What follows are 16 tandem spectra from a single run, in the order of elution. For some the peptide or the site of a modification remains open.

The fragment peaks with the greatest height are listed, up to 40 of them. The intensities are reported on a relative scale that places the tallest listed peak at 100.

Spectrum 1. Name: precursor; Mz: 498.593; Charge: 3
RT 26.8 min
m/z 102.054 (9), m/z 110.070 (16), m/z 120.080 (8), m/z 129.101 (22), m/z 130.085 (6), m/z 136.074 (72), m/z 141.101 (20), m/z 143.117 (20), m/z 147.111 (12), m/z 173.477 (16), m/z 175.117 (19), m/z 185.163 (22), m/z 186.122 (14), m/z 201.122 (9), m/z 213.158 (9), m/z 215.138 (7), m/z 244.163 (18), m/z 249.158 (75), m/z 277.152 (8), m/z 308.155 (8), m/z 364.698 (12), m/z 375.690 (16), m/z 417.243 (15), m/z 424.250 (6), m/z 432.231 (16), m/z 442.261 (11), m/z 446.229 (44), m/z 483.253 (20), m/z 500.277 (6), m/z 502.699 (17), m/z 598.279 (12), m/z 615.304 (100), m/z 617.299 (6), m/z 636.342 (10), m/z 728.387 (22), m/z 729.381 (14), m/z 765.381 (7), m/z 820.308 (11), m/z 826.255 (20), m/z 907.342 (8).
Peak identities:
147.111 → y1 +K
244.163 → y2 +P
442.261 → y4 +PT
636.342 → y6 +GH
765.381 → y7 +E
598.279 → y11^2
186.122 → b1 +[Carbamidomethyl]-K
129.101 → y1-H2O
130.085 → y1-NH3
424.250 → y4-H2O
141.101 → b2-H2O^2
483.253 → b4-H2O
102.054 → immonium E
110.070 → immonium H
Best match: [Carbamidomethyl]-KIDSDLEGHPTPK (65%); else K[Carbamidomethyl]IDSDLEGHPTPK (20%)

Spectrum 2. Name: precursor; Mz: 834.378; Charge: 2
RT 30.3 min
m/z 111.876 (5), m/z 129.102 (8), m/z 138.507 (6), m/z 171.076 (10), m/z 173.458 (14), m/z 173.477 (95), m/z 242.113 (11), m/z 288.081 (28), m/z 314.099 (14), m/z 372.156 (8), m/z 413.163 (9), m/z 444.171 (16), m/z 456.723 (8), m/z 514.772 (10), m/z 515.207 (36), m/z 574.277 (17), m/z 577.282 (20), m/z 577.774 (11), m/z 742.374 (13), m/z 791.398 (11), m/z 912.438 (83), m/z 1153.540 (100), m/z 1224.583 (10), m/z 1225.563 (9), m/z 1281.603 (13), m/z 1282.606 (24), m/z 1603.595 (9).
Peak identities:
574.277 → y6
742.374 → y8 +PA
912.438 → y10 +P[Oxidation]G
456.723 → y10^2
1153.540 → y13 +P[Oxidation]GA
577.282 → y13^2
1224.583 → y14 +A
1281.603 → y15 +G
288.081 → b3 +DGD
444.171 → b5 +VG
515.207 → b6 +A
129.102 → y1-H2O
171.076 → int. P[Oxidation]G
242.113 → int. GAP[Oxidation]
Best match: DGDVGAP[Oxidation]GAP[Oxidation]GPAGP[Oxidation]AGEK (35%)

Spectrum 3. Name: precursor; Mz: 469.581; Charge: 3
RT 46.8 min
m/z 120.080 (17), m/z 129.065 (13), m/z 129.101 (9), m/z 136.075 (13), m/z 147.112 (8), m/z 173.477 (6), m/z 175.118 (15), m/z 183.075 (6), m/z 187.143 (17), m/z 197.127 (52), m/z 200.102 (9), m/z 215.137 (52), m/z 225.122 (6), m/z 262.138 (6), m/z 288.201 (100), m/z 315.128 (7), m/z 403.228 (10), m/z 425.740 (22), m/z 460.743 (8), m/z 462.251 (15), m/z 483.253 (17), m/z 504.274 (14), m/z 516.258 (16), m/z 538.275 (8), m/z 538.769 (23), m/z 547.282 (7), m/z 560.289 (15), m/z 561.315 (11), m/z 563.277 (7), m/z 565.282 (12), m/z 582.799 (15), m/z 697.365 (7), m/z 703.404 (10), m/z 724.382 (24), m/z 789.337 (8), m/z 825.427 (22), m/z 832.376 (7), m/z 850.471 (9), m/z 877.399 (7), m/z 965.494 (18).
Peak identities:
175.118 → y1 +R
288.201 → y2 +L
703.404 → y5 +KTE[Carbamidomethyl]
850.471 → y6 +F
425.740 → y6^2
965.494 → y7 +D
483.253 → y7^2
547.282 → y8^2 +Q
582.799 → y9^2 +A
538.275 → y8-H2O^2
538.769 → y8-NH3^2
225.122 → b2-H2O
215.137 → a2
200.102 → int. AQ
315.128 → int. AQD
563.277 → int. FKTE[Carbamidomethyl]
120.080 → immonium F
Best match: EIAQDFKTE[Carbamidomethyl]LR (45%); else EIAQDFK[Carbamidomethyl]TELR (30%)

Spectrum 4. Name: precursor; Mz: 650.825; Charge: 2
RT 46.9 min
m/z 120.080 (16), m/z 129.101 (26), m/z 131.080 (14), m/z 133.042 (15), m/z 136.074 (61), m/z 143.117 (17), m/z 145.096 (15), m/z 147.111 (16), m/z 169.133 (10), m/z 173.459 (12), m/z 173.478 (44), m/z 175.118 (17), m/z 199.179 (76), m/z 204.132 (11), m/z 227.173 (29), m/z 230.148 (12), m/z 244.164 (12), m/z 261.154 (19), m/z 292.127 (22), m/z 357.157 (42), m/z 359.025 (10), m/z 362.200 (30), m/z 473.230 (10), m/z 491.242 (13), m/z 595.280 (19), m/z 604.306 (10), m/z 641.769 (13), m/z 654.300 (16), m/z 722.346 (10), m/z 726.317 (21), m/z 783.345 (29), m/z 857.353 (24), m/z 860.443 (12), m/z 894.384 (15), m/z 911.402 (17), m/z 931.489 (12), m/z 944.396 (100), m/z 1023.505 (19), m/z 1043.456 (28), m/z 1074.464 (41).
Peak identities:
147.111 → y1 +K
204.132 → y2 +G
491.242 → y4 +E[Carbamidomethyl]T
654.300 → y5 +Y
783.345 → y6 +E
911.402 → y7 +Q
1074.464 → y8 +Y
227.173 → b2 +LI
129.101 → y1-H2O
473.230 → y4-H2O
894.384 → y7-NH3
199.179 → a2
136.074 → immonium Y
Best match: LIYQEYE[Carbamidomethyl]TGK (20%); else LIYQEYETGK[Carbamidomethyl] (10%)

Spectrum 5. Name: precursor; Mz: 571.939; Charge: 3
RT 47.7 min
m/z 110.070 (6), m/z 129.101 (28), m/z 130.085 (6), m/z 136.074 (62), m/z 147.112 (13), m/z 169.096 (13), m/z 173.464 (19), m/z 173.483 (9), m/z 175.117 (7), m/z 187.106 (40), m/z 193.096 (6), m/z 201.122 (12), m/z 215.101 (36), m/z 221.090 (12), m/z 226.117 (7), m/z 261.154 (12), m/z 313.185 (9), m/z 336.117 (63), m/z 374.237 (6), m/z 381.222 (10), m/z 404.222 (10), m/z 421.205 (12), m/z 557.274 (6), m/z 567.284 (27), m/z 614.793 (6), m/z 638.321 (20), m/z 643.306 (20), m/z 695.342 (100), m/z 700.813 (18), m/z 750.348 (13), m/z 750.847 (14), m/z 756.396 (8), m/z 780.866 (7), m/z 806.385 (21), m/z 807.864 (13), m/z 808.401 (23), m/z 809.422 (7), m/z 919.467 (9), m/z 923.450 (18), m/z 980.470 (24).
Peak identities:
147.112 → y1 +K
261.154 → y2 +N
374.237 → y3 +L
806.385 → y7
919.467 → y8 +I
557.274 → y10^2 +GH
614.793 → y11^2 +N[Deamidated]
643.306 → y12^2 +G
700.813 → y13^2 +D
750.348 → y14^2 +V
807.864 → y15^2 +D
215.101 → b2 +VD
129.101 → y1-H2O
130.085 → y1-NH3
187.106 → a2
110.070 → immonium H
750.847 → y14^2 isotope
Best match: VDVDGN[Deamidated]GHISTDELNK (98%)
Mods: deamidation on N6

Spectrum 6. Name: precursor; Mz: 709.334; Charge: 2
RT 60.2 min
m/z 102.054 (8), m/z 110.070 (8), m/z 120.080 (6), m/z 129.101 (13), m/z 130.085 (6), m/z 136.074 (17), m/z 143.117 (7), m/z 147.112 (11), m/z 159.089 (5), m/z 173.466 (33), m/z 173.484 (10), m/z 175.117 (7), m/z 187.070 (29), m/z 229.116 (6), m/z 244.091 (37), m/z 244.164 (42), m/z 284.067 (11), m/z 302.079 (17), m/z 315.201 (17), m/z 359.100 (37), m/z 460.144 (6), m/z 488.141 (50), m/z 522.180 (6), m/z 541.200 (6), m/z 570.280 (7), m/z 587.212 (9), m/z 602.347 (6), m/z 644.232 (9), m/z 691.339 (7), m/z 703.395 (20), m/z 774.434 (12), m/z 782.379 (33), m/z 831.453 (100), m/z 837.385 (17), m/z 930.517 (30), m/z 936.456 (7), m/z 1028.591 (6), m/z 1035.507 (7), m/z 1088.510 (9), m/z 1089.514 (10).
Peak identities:
147.112 → y1 +K
244.164 → y2 +P
315.201 → y3 +A
602.347 → y6 +SSL
703.395 → y7 +T
774.434 → y8 +A
831.453 → y9 +G
930.517 → y10 +V
302.079 → b3 +C[Pyro-carbamidomethyl]TG
359.100 → b4 +G
488.141 → b5 +E
587.212 → b6 +V
644.232 → b7 +G
129.101 → y1-H2O
130.085 → y1-NH3
284.067 → b3-H2O
460.144 → a5
187.070 → int. GE
229.116 → int. EV
244.091 → int. GGE
102.054 → immonium E
Best match: C[Pyro-carbamidomethyl]TGGEVGATSSLAPK (70%)

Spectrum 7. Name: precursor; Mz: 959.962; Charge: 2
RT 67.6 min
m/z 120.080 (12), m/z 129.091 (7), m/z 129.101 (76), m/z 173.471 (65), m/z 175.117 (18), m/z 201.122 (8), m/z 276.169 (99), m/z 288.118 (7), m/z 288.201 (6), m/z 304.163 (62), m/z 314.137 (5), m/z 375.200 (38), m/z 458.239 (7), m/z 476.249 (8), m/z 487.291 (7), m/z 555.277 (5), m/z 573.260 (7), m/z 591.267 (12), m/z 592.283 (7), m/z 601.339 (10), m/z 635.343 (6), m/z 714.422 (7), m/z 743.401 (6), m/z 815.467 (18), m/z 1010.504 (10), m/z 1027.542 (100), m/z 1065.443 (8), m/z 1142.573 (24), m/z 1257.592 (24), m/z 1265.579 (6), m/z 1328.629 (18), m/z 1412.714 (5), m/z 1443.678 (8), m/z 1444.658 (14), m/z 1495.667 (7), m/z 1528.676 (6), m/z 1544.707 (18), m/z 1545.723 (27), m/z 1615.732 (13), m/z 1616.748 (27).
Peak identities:
175.117 → y1 +R
288.201 → y2 +L
487.291 → y4 +AQ
601.339 → y5 +N
714.422 → y6 +L
815.467 → y7 +T
1027.542 → y9 +PD
1142.573 → y10 +D
1257.592 → y11 +D
1328.629 → y12 +A
1443.678 → y13 +D
1544.707 → y14 +T
1615.732 → y15 +A
304.163 → b2 +[Carbamidomethyl]-VF
375.200 → b3 +A
476.249 → b4 +T
591.267 → b5 +D
1010.504 → y9-NH3
458.239 → b4-H2O
573.260 → b5-H2O
129.101 → a1
276.169 → a2
288.118 → int. ATD
120.080 → immonium F
1545.723 → y14 isotope
Best match: [Carbamidomethyl]-VFATDADDPDTLNAQLR (70%)

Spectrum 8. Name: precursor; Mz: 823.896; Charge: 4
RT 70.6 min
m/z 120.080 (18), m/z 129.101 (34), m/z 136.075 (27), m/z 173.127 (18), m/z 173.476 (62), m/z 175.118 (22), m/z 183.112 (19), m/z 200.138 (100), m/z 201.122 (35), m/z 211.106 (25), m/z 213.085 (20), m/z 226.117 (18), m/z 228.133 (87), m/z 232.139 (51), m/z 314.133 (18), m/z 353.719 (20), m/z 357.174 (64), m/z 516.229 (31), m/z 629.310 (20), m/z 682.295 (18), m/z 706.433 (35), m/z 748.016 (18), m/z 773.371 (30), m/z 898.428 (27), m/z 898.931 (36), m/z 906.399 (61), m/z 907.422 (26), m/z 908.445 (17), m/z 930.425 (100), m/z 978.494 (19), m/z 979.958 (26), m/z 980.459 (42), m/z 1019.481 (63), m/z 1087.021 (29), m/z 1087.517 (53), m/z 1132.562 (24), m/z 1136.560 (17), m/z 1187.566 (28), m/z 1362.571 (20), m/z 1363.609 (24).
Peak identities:
175.118 → y1 +R
232.139 → y2 +G
773.371 → y7
1363.609 → y12
930.425 → y16^2
979.958 → y17^2 +V
1087.021 → y19^2 +TL
1136.560 → y20^2 +V
228.133 → b2 +NL
357.174 → b3 +E
898.428 → y16-CH4SO^2
211.106 → b2-NH3
200.138 → a2
173.127 → int. TV-CO
183.112 → int. TV-H2O
201.122 → int. TV
213.085 → int. PD
314.133 → int. PDT
136.075 → immonium Y
898.931 → y16-CH4SO^2 isotope
980.459 → y17^2 isotope
1087.517 → y19^2 isotope
Best match: NLEPDTSYTVTLVPVYHEM[Oxidation]EGKPLSEN[Deamidated]GR (80%); else NLEPDTSYTVTLVP[Oxidation]VYHEMEGKPLSEN[Deamidated]GR (5%)

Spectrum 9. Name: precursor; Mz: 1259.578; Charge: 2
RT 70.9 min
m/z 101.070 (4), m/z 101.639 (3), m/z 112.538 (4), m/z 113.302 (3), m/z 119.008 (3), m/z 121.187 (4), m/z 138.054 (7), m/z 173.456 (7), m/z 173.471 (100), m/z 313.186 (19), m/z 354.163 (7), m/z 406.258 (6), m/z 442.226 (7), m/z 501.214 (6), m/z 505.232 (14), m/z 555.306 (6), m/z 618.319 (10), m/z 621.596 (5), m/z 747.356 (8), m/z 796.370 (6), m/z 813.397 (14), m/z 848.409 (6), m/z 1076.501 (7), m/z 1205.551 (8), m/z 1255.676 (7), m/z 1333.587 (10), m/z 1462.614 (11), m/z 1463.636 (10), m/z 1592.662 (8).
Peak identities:
505.232 → y4
618.319 → y5 +L
747.356 → y6 +E
848.409 → y7 +T
1205.551 → y10 +QNN[Deamidated]
1463.636 → y12 +EE
1592.662 → y13 +E
313.186 → b3 +IAQ
555.306 → b5 +LE
813.397 → b7 +EE
796.370 → b7-NH3
442.226 → int. AQLE
501.214 → int. LEEE
101.070 → immonium Q
Best match: IAQLEEELEEEQNN[Deamidated]TELTNDR (40%); else IAQLEEELEEEQ[Deamidated]NNTELTNDR (35%); else IAQLEEELEEEQN[Deamidated]NTELTNDR (20%)

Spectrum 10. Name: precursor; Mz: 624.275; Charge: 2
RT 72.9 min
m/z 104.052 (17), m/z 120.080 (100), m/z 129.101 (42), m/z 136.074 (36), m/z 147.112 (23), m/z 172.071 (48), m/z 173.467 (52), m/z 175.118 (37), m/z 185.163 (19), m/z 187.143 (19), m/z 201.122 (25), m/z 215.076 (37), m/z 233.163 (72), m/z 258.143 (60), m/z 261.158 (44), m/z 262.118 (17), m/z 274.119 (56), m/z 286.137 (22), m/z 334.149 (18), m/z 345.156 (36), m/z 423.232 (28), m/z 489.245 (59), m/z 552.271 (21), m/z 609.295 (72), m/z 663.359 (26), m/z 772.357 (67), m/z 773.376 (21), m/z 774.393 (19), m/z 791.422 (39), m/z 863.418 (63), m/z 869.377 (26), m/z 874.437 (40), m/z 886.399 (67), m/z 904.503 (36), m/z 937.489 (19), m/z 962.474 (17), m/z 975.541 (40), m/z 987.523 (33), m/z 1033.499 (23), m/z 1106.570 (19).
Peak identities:
175.118 → y1 +R
423.232 → y3 +FT
552.271 → y4 +E
609.295 → y5 +G
772.357 → y6 +Y
886.399 → y7 +N
215.076 → b2 +[Carbamyl]-GN
869.377 → y7-NH3
334.149 → a3
120.080 → immonium F
136.074 → immonium Y
Best match: [Carbamyl]-GNFNYGEFTR (85%)
Mods: carbamylation on the N-terminus

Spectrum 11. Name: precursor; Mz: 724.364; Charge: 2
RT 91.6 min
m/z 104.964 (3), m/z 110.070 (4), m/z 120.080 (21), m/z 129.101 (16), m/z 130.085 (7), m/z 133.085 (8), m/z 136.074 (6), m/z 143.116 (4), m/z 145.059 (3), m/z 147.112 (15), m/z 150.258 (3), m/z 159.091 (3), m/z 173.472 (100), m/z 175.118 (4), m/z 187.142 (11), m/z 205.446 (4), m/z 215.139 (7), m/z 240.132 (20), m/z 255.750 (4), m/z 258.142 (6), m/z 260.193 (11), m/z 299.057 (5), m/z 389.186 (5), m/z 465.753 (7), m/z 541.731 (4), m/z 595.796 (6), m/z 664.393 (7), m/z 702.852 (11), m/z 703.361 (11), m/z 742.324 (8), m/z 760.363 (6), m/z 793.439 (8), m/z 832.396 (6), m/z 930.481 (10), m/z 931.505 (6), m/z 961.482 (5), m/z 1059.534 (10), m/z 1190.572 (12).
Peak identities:
147.112 → y1 +K
260.193 → y2 +L
664.393 → y6
793.439 → y7 +E
930.481 → y8 +H
465.753 → y8^2
1059.534 → y9 +E
1190.572 → y10 +M
595.796 → y10^2
145.059 → b1 +[Carbamyl]-T
258.142 → b2 +L
389.186 → b3 +M
129.101 → y1-H2O
130.085 → y1-NH3
240.132 → b2-H2O
110.070 → immonium H
120.080 → immonium F
Best match: [Carbamyl]-TLMEHELSGFLK (90%)
Mods: carbamylation on the N-terminus

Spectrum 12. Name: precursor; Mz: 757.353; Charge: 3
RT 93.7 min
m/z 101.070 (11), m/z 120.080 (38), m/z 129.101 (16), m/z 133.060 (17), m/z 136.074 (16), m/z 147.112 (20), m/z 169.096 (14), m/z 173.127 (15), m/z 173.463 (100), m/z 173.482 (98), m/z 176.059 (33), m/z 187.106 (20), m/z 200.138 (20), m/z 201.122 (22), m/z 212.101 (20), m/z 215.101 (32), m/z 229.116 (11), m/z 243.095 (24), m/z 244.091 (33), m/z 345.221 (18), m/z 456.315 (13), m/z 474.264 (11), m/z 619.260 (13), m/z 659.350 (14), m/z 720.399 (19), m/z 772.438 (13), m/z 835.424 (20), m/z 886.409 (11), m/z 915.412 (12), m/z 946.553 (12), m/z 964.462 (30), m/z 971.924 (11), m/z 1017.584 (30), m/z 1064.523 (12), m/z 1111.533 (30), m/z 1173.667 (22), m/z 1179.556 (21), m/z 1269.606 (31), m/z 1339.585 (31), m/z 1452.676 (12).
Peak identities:
147.112 → y1 +K
659.350 → y5
772.438 → y6 +L
1064.523 → y8 +YE
1179.556 → y9 +D
1339.585 → y10 +C[Carbamidomethyl]
1452.676 → y11 +I
886.409 → y14^2 +N[Deamidated]GF
971.924 → y16^2 +NG
215.101 → b2 +VD
129.101 → y1-H2O
187.106 → a2
120.080 → immonium F
136.074 → immonium Y
Best match: VDLNGN[Deamidated]GFIC[Carbamidomethyl]DYELHDLFK (70%); else VDLN[Deamidated]GNGFIC[Carbamidomethyl]DYELHDLFK (20%)

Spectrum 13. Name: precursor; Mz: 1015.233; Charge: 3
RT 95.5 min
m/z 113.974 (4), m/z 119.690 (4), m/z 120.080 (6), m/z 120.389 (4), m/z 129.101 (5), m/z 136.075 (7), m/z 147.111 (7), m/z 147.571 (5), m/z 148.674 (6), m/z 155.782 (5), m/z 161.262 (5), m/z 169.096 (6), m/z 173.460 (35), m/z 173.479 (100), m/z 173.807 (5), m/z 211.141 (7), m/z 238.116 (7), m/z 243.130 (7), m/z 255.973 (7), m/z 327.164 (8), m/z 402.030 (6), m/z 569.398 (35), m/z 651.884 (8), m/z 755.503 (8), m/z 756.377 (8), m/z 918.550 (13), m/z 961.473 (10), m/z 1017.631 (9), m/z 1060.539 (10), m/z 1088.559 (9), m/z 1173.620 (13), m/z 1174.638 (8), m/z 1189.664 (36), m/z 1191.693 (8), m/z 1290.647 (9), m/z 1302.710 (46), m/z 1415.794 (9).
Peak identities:
147.111 → y1 +K
569.398 → y5
755.503 → y7 +SV
918.550 → y8 +Y
1017.631 → y9 +V
1189.664 → y11 +N[Deamidated]G
651.884 → y12^2 +L
961.473 → b9
1060.539 → b10 +V
1173.620 → b11 +L
129.101 → y1-H2O
327.164 → int. PASA
136.075 → immonium Y
Best match: LKDTTDTSVVLEPASAILN[Deamidated]GVYSVPLIVK (90%)
Mods: deamidation on N19

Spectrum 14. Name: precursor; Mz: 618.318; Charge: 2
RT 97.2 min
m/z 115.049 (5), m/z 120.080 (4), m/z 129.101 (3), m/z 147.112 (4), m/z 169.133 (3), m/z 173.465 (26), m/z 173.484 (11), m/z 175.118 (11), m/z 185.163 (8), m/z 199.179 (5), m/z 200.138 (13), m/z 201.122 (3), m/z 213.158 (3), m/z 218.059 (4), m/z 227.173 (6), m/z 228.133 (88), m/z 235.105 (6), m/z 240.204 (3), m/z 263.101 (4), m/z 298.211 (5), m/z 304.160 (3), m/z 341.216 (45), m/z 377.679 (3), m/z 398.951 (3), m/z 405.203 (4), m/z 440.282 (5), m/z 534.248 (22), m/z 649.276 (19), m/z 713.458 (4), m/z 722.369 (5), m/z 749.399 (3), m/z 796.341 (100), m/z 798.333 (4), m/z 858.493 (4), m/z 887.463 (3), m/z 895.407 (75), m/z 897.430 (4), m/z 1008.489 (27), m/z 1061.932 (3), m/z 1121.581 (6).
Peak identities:
175.118 → y1 +R
304.160 → y2 +E
405.203 → y3 +T
534.248 → y4 +E
649.276 → y5 +D
796.341 → y6 +F
895.407 → y7 +V
1008.489 → y8 +L
1121.581 → y9 +L
115.049 → b1 +[Carbamyl]-A
228.133 → b2 +L
341.216 → b3 +L
440.282 → b4 +V
200.138 → a2
185.163 → int. LV-CO
199.179 → int. LL-CO
213.158 → int. LV
227.173 → int. LL
235.105 → int. FD-CO
263.101 → int. FD
120.080 → immonium F
Best match: [Carbamyl]-ALLVFDETER (90%)
Mods: carbamylation on the N-terminus

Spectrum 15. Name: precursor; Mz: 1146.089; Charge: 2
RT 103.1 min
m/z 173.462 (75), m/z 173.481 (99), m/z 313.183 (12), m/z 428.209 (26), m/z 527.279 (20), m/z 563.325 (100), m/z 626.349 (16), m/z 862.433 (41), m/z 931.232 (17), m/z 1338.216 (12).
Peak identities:
563.325 → y5
862.433 → y8 +PSD
313.183 → b3 +[Carbamyl]-GLV
428.209 → b4 +D
527.279 → b5 +V
626.349 → b6 +V
Best match: [Carbamyl]-GLVDVVSNIDQFVPSDPPPPR (35%)

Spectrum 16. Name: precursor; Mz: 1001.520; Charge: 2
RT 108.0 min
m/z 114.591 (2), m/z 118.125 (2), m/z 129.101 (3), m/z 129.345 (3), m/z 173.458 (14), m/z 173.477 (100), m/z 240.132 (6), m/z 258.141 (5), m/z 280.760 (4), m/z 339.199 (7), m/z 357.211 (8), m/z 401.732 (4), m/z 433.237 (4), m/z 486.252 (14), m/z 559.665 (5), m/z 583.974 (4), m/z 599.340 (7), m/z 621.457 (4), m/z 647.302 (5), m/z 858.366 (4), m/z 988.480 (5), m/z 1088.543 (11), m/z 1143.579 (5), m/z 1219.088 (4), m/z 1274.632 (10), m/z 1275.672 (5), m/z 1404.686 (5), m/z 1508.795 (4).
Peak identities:
647.302 → y6
1088.543 → y10
1274.632 → y12 +SV
258.141 → b2 +[Carbamyl]-IT
357.211 → b3 +V
486.252 → b4 +E
599.340 → b5 +L
240.132 → b2-H2O
339.199 → b3-H2O
129.101 → a1
Best match: [Carbamyl]-ITVELESVTNLLNEAEGK (40%)

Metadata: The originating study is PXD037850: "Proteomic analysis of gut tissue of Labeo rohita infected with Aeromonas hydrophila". The sample material stems from Labeo rohita. Conditions of this sample: material: intestine tissue; treatment: vehicle (PBS injection); time: 48 hours post infection. The digest was prepared with trypsin. The measurements used Orbitrap Fusion as the mass spectrometer and HCD for fragmentation.